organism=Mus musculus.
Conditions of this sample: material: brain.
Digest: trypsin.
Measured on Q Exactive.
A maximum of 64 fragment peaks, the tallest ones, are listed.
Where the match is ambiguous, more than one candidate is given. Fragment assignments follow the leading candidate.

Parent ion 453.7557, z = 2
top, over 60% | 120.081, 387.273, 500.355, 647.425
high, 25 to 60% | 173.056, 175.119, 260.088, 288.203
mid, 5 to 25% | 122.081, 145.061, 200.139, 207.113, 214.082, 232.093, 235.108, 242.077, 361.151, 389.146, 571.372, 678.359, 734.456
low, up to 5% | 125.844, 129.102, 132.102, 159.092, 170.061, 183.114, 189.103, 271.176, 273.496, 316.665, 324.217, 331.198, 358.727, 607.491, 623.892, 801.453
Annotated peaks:
ion	m/z
imm F	120.081
a2	145.061
b2	173.056
y1	175.119
int. SF-CO	207.113
a3	232.093
int. SF	235.108
b3-H2O	242.077
b3	260.088
y2-NH3	271.176
y2	288.203
y5^2+	324.217
y6-H2O^2+	358.727
y3	387.273
b4-H2O	389.146
y4	500.355
y5	647.425
y6	734.456
Suggested sequence: DGSFIVLR
Match probability: 99%
Monoisotopic mass: 905.4971 Da
Precursor mass error: -0.2 ppm
Share of listed intensity explained: 83%
Cleavages seen: 6 of 7
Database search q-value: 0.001
Source protein: Echinoderm microtubule-associated protein-like 6 (Eml6, Q5SQM0)
Protein positions: 387-394